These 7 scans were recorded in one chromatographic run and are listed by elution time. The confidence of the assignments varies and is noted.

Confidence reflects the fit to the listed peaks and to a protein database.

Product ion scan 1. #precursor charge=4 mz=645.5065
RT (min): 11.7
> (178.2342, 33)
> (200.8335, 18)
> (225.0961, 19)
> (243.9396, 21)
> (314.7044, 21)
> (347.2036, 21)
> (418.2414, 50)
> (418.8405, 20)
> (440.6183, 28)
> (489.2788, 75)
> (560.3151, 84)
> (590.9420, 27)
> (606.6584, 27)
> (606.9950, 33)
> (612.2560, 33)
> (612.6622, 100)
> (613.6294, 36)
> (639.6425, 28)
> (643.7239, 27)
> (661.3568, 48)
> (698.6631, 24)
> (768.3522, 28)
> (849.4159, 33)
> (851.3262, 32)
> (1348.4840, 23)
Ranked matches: {"HSDS[+79.9663]GSDS[+79.9663]KHDATASSSTTAAATAR": "10%", "HSDS[+79.9663]GS[+79.9663]DSKHDATASSSTTAAATAR": "10%", "HSDSGS[+79.9663]DS[+79.9663]KHDATASSSTTAAATAR": "10%"}
Assigned peaks (first sequence): {"347.2036": "y3", "418.2414": "y4", "489.2788": "y5", "560.3151": "y6", "661.3568": "y7", "225.0961": "b2", "643.7239": "b12-H3PO4^2+"}

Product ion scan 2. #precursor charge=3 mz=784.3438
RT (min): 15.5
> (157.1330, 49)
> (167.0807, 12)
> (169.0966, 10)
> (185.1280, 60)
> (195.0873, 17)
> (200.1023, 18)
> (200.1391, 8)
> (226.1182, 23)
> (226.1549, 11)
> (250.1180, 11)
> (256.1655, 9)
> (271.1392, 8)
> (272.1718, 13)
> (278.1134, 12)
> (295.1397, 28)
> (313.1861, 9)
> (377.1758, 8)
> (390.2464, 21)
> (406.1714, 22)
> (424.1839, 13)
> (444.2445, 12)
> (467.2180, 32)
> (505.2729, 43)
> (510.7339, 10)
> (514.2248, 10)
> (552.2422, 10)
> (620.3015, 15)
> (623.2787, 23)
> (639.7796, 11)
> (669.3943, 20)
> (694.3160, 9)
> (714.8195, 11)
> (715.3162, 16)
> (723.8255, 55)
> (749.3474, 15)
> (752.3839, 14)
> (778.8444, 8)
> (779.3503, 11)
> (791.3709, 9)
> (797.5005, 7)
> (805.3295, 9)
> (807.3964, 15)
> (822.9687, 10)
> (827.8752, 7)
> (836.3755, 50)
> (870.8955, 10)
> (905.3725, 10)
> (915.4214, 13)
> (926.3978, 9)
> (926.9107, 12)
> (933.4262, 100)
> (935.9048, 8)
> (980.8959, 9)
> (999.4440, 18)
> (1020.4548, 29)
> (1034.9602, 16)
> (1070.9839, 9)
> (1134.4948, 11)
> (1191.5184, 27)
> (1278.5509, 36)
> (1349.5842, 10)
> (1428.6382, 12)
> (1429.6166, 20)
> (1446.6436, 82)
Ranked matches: {"LAAGAES[+79.9663]PQPASGNSPSEDDRSK": "99%"}
Assigned peaks: {"390.2464": "y3", "505.2729": "y4", "620.3015": "y5", "749.3474": "y6", "836.3755": "y7", "933.4262": "y8", "467.2180": "y8^2+", "1020.4548": "y9", "510.7339": "y9^2+", "1134.4948": "y10", "1191.5184": "y11", "1278.5509": "y12", "639.7796": "y12^2+", "1349.5842": "y13", "1446.6436": "y14", "723.8255": "y14^2+", "185.1280": "b2", "256.1655": "b3", "313.1861": "b4", "905.3725": "b9", "915.4214": "y8-H2O", "1428.6382": "y14-H2O", "1429.6166": "y14-NH3", "714.8195": "y14-H2O^2+", "715.3162": "y14-NH3^2+", "778.8444": "y15-H2O^2+", "779.3503": "y15-NH3^2+", "827.8752": "y16-NH3^2+", "870.8955": "y17-H3PO4^2+", "999.4440": "y20-H3PO4^2+", "1034.9602": "y21-H3PO4^2+", "807.3964": "b9-H3PO4", "157.1330": "a2", "169.0966": "PA internal", "200.1023": "AAG internal", "226.1182": "PQ internal", "271.1392": "AAGA internal", "514.2248": "PASGNS internal"}

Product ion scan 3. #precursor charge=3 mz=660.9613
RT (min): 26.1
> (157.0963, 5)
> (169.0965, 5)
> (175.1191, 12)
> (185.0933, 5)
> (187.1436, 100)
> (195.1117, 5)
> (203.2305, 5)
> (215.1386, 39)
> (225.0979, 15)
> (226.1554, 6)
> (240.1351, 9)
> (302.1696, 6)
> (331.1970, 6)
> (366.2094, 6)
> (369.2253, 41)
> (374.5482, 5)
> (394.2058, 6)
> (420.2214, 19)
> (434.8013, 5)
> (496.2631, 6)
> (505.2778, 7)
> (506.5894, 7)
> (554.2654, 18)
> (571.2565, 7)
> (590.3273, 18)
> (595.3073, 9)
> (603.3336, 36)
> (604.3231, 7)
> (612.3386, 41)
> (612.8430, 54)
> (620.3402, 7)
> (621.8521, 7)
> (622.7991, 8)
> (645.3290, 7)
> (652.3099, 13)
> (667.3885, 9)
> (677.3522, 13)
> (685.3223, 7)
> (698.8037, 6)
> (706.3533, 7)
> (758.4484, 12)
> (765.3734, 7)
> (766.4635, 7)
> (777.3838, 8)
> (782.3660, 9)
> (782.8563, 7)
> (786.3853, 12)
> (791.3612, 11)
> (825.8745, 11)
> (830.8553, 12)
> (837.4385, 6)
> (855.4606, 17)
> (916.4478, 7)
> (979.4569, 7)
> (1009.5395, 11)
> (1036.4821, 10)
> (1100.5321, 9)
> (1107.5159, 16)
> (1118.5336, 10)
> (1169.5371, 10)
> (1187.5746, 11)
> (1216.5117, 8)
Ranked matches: {"TLSPAKS[+79.9663]PSSS[+79.9663]TGSIASSR": "30%", "TLSPAKS[+79.9663]PSS[+79.9663]STGSIASSR": "20%", "TLSPAKS[+79.9663]PSSST[+79.9663]GSIASSR": "15%", "TLSPAKS[+79.9663]PS[+79.9663]SSTGSIASSR": "10%"}
Assigned peaks (first sequence): {"175.1191": "y1", "420.2214": "y4", "620.3402": "y6", "677.3522": "y7", "1216.5117": "y12", "215.1386": "b2", "302.1696": "b3", "1036.4821": "b10", "1118.5336": "y12-H3PO4", "791.3612": "y16-H3PO4^2+", "667.3885": "b7-H3PO4", "187.1436": "a2"}

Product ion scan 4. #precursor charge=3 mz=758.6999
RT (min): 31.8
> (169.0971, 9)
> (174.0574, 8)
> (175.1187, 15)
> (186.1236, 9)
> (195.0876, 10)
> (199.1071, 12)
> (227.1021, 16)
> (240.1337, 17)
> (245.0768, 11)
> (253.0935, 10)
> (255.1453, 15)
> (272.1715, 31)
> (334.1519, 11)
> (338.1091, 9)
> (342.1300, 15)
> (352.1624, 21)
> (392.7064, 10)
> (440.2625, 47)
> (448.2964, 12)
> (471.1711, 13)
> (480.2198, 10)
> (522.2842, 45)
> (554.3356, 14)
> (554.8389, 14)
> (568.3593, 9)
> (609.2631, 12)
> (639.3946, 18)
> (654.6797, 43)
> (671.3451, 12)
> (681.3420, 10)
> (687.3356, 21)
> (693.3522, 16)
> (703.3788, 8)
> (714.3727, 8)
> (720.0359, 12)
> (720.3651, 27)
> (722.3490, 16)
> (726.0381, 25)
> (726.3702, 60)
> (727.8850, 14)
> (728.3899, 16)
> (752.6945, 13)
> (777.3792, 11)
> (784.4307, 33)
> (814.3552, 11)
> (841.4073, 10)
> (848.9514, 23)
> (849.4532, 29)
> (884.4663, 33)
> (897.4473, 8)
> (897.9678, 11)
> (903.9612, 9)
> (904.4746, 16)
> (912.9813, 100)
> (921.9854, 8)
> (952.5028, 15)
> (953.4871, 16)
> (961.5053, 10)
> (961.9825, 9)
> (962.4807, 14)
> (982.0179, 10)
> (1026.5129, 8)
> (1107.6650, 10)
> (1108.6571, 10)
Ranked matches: {"VDHGAEIITQS[+79.9663]PSRSSVASPR": "85%", "VDHGAEIIT[+79.9663]QSPSRSSVASPR": "10%"}
Assigned peaks (first sequence): {"175.1187": "y1", "272.1715": "y2", "703.3788": "y7", "522.2842": "y10^2+", "961.9825": "y18^2+", "687.3356": "y19^3+", "352.1624": "b3", "480.2198": "b5", "609.2631": "b6", "722.3490": "b7", "255.1453": "y2-NH3", "671.3451": "y13-H3PO4^2+", "727.8850": "y14-H3PO4^2+", "784.4307": "y15-H3PO4^2+", "848.9514": "y16-H3PO4^2+", "884.4663": "y17-H3PO4^2+", "912.9813": "y18-H3PO4^2+", "334.1519": "b3-H2O", "726.0381": "parent-H3PO4^3+", "752.6945": "parent-H2O^3+", "195.0876": "HG internal", "253.0935": "DH internal", "726.3702": "parent-H3PO4^3+ M+1", "728.3899": "y14-H3PO4^2+ M+1", "849.4532": "y16-H3PO4^2+ M+1", "962.4807": "y18^2+ M+1"}

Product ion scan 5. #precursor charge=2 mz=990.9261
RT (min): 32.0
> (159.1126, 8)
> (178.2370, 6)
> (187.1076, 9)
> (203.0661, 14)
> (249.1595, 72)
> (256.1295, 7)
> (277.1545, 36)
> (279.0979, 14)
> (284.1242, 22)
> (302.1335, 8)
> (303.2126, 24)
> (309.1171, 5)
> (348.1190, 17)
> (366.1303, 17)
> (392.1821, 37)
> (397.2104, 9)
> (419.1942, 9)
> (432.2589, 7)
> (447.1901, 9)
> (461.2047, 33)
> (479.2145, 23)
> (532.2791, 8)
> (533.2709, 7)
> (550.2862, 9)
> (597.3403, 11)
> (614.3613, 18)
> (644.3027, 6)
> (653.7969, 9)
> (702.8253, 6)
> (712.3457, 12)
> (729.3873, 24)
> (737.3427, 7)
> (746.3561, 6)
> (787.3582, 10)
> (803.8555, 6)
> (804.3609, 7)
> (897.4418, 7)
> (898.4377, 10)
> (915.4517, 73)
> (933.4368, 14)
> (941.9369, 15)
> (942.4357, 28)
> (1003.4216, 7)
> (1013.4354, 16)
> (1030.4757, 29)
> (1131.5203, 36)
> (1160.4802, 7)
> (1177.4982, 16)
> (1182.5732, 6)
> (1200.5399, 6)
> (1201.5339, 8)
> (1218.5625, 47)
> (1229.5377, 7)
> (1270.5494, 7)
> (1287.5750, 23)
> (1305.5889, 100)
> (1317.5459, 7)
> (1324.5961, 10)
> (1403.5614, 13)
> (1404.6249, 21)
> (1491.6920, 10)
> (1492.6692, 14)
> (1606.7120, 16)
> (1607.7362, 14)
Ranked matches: {"LYDSVSSTDGEDS[+79.9663]LERK": "99%"}
Assigned peaks: {"303.2126": "y2", "432.2589": "y3", "712.3457": "y5", "1013.4354": "y8", "1403.5614": "y12", "277.1545": "b2", "392.1821": "b3", "479.2145": "b4", "614.3613": "y5-H3PO4", "729.3873": "y6-H3PO4", "915.4517": "y8-H3PO4", "1030.4757": "y9-H3PO4", "1131.5203": "y10-H3PO4", "1218.5625": "y11-H3PO4", "1305.5889": "y12-H3PO4", "702.8253": "y13-H3PO4^2+", "1491.6920": "y14-H3PO4", "746.3561": "y14-H3PO4^2+", "1606.7120": "y15-H3PO4", "803.8555": "y15-H3PO4^2+", "461.2047": "b4-H2O", "249.1595": "a2", "941.9369": "parent-H3PO4^2+", "159.1126": "SV-CO internal", "187.1076": "SV internal", "203.0661": "DS internal", "279.0979": "YD internal", "284.1242": "DSV-H2O internal", "302.1335": "DSV internal", "348.1190": "YDS-H2O internal", "366.1303": "YDS internal", "804.3609": "y15-H3PO4^2+ M+1", "942.4357": "parent-H3PO4^2+ M+1"}

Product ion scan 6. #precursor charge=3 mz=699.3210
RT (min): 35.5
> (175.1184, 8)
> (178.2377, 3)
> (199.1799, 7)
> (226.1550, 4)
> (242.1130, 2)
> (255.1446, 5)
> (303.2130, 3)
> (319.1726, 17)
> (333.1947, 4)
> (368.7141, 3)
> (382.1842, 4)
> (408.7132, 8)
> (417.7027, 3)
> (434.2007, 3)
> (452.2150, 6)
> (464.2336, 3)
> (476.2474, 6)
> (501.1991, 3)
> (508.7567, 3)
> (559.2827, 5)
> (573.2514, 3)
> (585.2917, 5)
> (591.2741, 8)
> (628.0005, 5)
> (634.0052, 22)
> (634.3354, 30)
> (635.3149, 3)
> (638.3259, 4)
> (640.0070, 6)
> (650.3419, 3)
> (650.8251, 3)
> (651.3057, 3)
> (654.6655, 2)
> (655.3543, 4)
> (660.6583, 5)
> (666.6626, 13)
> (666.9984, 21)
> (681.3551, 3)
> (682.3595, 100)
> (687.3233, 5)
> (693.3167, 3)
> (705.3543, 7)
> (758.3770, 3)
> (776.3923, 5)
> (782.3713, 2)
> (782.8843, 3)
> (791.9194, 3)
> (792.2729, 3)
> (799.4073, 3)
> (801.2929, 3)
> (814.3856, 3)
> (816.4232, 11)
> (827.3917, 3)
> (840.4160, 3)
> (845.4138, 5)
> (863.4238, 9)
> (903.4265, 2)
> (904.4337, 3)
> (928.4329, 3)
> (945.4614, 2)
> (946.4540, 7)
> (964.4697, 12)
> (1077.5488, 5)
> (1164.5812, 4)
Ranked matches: {"LS[+79.9663]RS[+79.9663]RTASLTSAASIDGSR": "40%", "LS[+79.9663]RSRT[+79.9663]ASLTSAASIDGSR": "30%", "LSRS[+79.9663]RT[+79.9663]ASLTSAASIDGSR": "30%"}
Assigned peaks (first sequence): {"175.1184": "y1", "319.1726": "y3", "434.2007": "y4", "705.3543": "y7", "776.3923": "y8", "863.4238": "y9", "964.4697": "y10", "1077.5488": "y11", "1164.5812": "y12", "758.3770": "y8-H2O", "845.4138": "y9-H2O", "946.4540": "y10-H2O", "382.1842": "b6-H3PO4^2+", "417.7027": "b7-H3PO4^2+", "501.1991": "b8-H2O^2+", "782.8843": "b15-H3PO4^2+", "840.4160": "b16-H3PO4^2+", "666.6626": "parent-H3PO4^3+", "693.3167": "parent-H2O^3+", "666.9984": "parent-H3PO4^3+ M+1"}

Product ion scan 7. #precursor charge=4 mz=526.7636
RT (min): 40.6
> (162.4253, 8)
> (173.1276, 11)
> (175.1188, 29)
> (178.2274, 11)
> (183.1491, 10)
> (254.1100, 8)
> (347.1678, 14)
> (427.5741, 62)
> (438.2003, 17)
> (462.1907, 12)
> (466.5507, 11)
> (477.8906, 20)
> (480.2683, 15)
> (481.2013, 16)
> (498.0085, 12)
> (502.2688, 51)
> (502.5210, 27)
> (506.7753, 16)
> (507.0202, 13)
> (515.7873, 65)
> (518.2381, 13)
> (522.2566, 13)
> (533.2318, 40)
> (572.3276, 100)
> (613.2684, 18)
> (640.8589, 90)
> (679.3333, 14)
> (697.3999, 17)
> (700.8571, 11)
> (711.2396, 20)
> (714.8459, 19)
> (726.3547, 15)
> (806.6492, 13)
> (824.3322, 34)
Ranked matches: {"SRS[+79.9663]DNALHLASEREVIAR": "50%", "S[+79.9663]RSDNALHLASEREVIAR": "35%"}
Assigned peaks (first sequence): {"175.1188": "y1", "480.2683": "y8^2+", "515.7873": "y9^2+", "572.3276": "y10^2+", "640.8589": "y11^2+", "427.5741": "y11^3+", "697.3999": "y12^2+", "824.3322": "b7", "481.2013": "b8^2+", "613.2684": "b6-H3PO4", "726.3547": "b7-H3PO4", "502.2688": "parent-H3PO4^4+", "522.2566": "parent-H2O^4+", "502.5210": "parent-H3PO4^4+ M+1"}

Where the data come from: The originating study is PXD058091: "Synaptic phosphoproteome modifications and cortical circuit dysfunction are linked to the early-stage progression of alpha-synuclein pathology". Species: Mus musculus. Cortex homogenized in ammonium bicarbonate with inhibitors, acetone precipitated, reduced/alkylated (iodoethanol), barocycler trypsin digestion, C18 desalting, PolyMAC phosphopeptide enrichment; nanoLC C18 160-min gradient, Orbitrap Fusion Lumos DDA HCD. Recorded for this sample: strain: C57; material: sensorimotor cortex homogenate; treatment: alpha-synuclein preformed fibrils; time: 3 months post-injection; extract: phosphopeptide enrichment (PolyMAC). Cleavage enzyme: trypsin. Mass spectrometer: Orbitrap Fusion Lumos. Fragmentation method: HCD.